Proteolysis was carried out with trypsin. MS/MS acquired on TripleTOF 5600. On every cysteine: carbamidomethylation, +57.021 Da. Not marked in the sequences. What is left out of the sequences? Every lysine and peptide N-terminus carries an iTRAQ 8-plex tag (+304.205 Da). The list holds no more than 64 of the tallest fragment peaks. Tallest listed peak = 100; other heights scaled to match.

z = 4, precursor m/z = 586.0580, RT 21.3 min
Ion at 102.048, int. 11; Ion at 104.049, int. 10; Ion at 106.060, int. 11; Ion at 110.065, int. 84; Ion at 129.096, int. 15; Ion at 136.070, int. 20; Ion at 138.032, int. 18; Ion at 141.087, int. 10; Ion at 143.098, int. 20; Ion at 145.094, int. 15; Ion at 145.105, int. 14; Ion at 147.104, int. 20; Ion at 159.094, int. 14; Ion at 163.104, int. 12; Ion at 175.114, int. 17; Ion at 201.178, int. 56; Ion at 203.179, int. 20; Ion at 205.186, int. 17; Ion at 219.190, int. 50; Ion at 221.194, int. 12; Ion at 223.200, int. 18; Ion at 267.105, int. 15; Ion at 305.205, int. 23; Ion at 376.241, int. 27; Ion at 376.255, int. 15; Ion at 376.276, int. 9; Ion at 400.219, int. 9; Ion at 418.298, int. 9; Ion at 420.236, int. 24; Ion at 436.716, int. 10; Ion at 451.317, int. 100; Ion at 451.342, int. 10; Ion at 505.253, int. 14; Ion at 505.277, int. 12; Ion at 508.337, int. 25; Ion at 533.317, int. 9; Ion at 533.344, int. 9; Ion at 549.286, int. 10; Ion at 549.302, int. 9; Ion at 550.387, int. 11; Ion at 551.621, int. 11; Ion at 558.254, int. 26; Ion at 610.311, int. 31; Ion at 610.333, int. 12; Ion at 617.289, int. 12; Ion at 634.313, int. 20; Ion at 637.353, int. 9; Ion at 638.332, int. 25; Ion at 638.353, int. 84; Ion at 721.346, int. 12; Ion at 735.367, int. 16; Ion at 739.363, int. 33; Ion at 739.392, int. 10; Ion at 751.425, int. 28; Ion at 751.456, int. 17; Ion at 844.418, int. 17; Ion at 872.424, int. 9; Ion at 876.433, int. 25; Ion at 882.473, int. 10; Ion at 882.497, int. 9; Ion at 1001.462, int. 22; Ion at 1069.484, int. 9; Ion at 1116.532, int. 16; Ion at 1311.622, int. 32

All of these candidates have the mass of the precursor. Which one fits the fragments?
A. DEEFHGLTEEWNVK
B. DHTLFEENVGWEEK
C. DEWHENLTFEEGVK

The answer is C. Matched b and y ions stand at 4 for A, 2 for B and 9 for C.

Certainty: secure, 99%
Fragment assignments: 451.317 -> y1 | 1311.622 -> b8-H2O | 558.254 -> b6++ | 420.236 -> b1 | 1001.462 -> b5 | 735.367 -> b3 | 159.094 -> imm W | 550.387 -> y2 | 549.286 -> b2 | 436.716 -> b4++ | 872.424 -> b4